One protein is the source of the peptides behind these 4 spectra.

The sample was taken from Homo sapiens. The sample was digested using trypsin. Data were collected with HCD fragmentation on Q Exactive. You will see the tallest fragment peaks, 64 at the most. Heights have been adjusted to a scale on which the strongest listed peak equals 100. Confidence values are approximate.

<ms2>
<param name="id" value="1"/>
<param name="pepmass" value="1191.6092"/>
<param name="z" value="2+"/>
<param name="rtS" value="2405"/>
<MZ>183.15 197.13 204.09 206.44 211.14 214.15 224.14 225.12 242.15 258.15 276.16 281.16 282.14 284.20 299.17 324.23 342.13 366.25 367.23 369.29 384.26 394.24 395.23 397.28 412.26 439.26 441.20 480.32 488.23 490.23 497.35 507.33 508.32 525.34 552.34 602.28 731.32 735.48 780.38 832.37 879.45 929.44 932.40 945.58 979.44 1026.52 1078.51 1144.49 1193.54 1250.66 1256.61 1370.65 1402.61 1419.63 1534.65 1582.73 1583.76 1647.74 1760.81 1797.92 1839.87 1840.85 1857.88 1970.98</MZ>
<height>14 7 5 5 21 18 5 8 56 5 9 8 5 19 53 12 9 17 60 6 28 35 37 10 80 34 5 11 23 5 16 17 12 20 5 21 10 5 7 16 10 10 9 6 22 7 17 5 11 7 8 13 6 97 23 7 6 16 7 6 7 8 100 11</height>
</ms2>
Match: QLGIIPLLDPEDVFTENPDEK, near certain, 99%
Peaks accounted for:
m/z 183.15: int IP-CO
m/z 211.14: int IP
m/z 214.15: a2+
m/z 224.14: b2-H2O+
m/z 225.12: b2-NH3+
m/z 242.15: b2+
m/z 258.15: y2-H2O+
m/z 276.16: y2+
m/z 281.16: b3-H2O+
m/z 282.14: b3-NH3+
m/z 284.20: int LGI
m/z 299.17: b3+
m/z 324.23: int IIP
m/z 342.13: int DPE
m/z 384.26: a4+
m/z 394.24: b4-H2O+
m/z 395.23: b4-NH3+
m/z 397.28: int LGII
m/z 412.26: b4+
m/z 439.26: int PLLD
m/z 441.20: int PEDV
m/z 488.23: y4+
m/z 497.35: a5+
m/z 507.33: b5-H2O+
m/z 508.32: b5-NH3+
m/z 525.34: b5+
m/z 602.28: y5+
m/z 731.32: y6+
m/z 735.48: b7+
m/z 832.37: y7+
m/z 929.44: y16++
m/z 945.58: b9-H2O+
m/z 979.44: y8+
m/z 1078.51: y9+
m/z 1193.54: y10+
m/z 1402.61: y12-NH3+
m/z 1419.63: y12+
m/z 1534.65: y13+
m/z 1647.74: y14+
m/z 1760.81: y15+
m/z 1839.87: y16-H2O+
m/z 1840.85: y16-NH3+
m/z 1857.88: y16+
m/z 1970.98: y17+

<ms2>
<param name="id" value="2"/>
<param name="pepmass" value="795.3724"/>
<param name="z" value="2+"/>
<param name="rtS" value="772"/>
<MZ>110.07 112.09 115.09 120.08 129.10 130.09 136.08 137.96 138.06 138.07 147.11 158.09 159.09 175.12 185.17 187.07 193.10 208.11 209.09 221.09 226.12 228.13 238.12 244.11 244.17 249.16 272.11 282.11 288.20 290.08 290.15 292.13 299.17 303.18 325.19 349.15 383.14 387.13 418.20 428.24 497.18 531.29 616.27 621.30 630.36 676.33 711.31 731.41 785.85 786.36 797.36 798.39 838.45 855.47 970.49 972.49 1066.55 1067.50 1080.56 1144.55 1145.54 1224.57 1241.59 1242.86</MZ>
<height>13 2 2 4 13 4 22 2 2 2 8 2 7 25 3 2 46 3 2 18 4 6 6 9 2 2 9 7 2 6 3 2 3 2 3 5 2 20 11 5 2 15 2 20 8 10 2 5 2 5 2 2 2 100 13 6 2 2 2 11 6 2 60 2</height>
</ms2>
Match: GYQPC[+71.0371]DPQVIQDR, near certain, 99%
Peaks accounted for:
m/z 112.09: Imm-R-NH3
m/z 136.08: Imm-Y
m/z 158.09: y1-NH3+
m/z 175.12: y1+
m/z 193.10: a2+
m/z 221.09: b2+
m/z 226.12: int QP
m/z 228.13: int QV
m/z 244.11: int PC[+71.0371]-CO
m/z 272.11: int PC[+71.0371]
m/z 290.08: int C[+71.0371]D
m/z 290.15: y2+
m/z 292.13: int YQ
m/z 325.19: int PQV
m/z 349.15: b3+
m/z 387.13: int PC[+71.0371]D
m/z 418.20: y3+
m/z 428.24: y7++
m/z 531.29: y4+
m/z 621.30: y10++
m/z 630.36: y5+
m/z 676.33: y11-H2O++
m/z 711.31: int PC[+71.0371]DPQV
m/z 838.45: y7-NH3+
m/z 855.47: y7+
m/z 970.49: y8+
m/z 1224.57: y10-NH3+
m/z 1241.59: y10+

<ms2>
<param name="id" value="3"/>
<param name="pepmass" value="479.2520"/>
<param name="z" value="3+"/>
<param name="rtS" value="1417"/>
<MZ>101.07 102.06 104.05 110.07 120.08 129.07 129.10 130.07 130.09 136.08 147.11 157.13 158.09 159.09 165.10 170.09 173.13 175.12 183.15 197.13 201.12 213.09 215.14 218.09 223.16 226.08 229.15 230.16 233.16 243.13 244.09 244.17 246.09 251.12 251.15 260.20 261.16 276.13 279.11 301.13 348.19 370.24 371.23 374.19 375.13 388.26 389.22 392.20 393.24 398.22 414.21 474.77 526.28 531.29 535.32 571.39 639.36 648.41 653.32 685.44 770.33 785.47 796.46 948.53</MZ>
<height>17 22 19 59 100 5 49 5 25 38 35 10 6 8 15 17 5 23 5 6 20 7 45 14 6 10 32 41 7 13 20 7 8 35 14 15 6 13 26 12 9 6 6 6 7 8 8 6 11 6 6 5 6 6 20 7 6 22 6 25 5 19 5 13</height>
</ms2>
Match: LENMYHLFQLK, near certain, 99%
Peaks accounted for:
m/z 101.07: Imm-Q
m/z 102.06: Imm-E
m/z 104.05: Imm-M
m/z 110.07: Imm-H
m/z 120.08: Imm-F
m/z 129.10: y1-H2O+
m/z 130.09: y1-NH3+
m/z 136.08: Imm-Y
m/z 147.11: y1+
m/z 215.14: a2+
m/z 218.09: int NM-CO
m/z 223.16: int HL-CO
m/z 226.08: int EN-H2O
m/z 233.16: int LF-CO
m/z 243.13: b2+
m/z 244.09: int EN
m/z 246.09: int NM
m/z 251.15: int HL
m/z 260.20: y2+
m/z 261.16: int LF
m/z 276.13: int FQ
m/z 301.13: int YH
m/z 370.24: y3-H2O+
m/z 371.23: y3-NH3+
m/z 375.13: int ENM
m/z 388.26: y3+
m/z 389.22: int LFQ
m/z 393.24: y6++
m/z 398.22: int HLF
m/z 414.21: int YHL
m/z 474.77: y7++
m/z 526.28: int HLFQ
m/z 535.32: y4+
m/z 648.41: y5+
m/z 653.32: y10-NH3++
m/z 770.33: b6-H2O+
m/z 785.47: y6+
m/z 948.53: y7+

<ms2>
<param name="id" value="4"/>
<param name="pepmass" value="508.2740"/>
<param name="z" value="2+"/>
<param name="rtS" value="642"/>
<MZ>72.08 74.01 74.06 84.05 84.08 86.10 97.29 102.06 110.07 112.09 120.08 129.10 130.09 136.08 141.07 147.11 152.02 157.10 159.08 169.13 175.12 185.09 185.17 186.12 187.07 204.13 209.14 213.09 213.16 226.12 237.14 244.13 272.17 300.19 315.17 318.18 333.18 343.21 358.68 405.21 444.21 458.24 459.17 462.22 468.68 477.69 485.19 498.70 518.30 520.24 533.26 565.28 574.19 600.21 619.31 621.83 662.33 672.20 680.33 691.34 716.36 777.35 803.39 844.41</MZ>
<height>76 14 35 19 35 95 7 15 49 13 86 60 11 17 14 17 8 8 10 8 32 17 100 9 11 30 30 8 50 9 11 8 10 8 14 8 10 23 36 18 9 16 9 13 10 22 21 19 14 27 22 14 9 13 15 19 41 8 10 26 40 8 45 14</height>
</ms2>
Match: VLSPVDSGNK, near certain, 99%
Peaks accounted for:
m/z 72.08: Imm-V
m/z 84.08: Imm-K-NH3
m/z 86.10: Imm-L/I
m/z 129.10: y1-H2O+
m/z 130.09: y1-NH3+
m/z 147.11: y1+
m/z 185.17: a2+
m/z 213.16: b2+
m/z 244.13: y2-NH3+
m/z 300.19: b3+
m/z 318.18: y3+
m/z 358.68: y7++
m/z 405.21: y4+
m/z 520.24: y5+
m/z 619.31: y6+
m/z 716.36: y7+
m/z 803.39: y8+

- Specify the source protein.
  Spectrin beta chain, erythrocytic (SPTB, P11277).